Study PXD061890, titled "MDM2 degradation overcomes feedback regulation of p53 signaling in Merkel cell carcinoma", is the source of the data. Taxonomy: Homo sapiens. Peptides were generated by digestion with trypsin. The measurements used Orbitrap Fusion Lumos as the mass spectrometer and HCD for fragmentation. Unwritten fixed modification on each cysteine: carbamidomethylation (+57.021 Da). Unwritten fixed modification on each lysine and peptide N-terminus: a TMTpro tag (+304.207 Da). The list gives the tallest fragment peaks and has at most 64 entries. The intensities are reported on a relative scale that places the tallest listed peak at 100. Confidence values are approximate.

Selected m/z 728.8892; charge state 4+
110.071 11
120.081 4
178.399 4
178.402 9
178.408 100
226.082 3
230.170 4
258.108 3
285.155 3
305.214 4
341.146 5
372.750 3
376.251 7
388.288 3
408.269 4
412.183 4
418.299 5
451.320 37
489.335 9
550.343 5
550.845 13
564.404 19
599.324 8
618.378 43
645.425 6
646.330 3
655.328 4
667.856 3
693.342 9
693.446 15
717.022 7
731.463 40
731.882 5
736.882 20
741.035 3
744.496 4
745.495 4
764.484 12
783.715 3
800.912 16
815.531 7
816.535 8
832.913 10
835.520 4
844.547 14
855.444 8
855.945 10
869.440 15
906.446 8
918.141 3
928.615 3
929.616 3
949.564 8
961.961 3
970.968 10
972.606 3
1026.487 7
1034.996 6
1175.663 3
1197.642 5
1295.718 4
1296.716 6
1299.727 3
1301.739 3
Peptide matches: none found
Neutral mass: 2911.528 Da